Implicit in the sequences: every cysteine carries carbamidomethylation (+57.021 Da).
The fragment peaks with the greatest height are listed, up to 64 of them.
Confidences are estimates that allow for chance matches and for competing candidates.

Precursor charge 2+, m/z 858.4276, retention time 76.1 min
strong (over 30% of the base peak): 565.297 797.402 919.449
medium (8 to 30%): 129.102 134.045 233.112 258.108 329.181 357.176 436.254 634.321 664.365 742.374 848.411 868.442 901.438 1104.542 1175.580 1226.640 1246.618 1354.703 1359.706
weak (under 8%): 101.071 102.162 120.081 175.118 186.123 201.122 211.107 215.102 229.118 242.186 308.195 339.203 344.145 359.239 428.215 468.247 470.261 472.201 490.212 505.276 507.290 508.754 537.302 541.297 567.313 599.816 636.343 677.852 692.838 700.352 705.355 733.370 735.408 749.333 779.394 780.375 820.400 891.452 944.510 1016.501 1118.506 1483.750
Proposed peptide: GKFTAEDVAPPLQEVD
Chance of being right: 99%
Next best: none found
Molecular formula: C76H118N18O27 | Calculated monoisotopic mass: 1714.8414 Da | Precursor error: -0.4 ppm | Share of listed intensity explained: 69% | Bond coverage: 10 of 15 | From protein: KOW domain-containing protein (AXG93_3256s1440, A0A176VK13) | Protein positions: 189-204 | Measured neutral mass: 1714.841 Da | Order not fixed by the main ion series: G1-K2, F3-A5, D7-V8, P11-L12
Labelled peaks: y7 (797.402), b9 (919.449), int. PPLQE (565.297), int. PPLQ (436.254), b12 (1226.640), b14 2+ (742.374), b8 (848.411), y1 (134.045), b9-H2O (901.438), int. PPLQEV (664.365), y2 (233.112), b13 (1354.703), b6 (634.321), y8 (868.442), b13 2+ (677.852), b10 (1016.501), y6 (700.352), int. PPL (308.195), b14-H2O 2+ (733.370), int. EV-CO (201.122), y4-H2O (472.201), b2 (186.123), b10 2+ (508.754), b14 (1483.750), a9 (891.452), b5 (505.276), int. EV (229.118), y4 (490.212), y3-H2O (344.145), int. PLQ (339.203), y7-NH3 (780.375), int. PLQE (468.247), imm(Q) (101.071), int. EV-H2O (211.107), y7-H2O (779.394), y2-H2O (215.102), imm(F) (120.081), int. PLQEV (567.313)
Likely co-fragmented peptide: AADVIAACNTAAEVALR (2+), giving y1 (175.118), b3 (258.108), b4 (357.176), y3 (359.239), b5 (470.261), b6 (541.297), y9 (944.510), y10 (1104.542), y11 (1175.580), y12 (1246.618), y13 (1359.706)

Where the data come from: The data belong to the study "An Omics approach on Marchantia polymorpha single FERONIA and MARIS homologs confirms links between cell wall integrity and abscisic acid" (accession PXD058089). The sample was sourced from Marchantia polymorpha. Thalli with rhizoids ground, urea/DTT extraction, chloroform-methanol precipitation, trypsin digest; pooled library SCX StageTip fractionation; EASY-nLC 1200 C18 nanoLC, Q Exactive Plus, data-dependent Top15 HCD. Digestion was done with trypsin. Spectra were recorded on Q Exactive Plus using HCD fragmentation.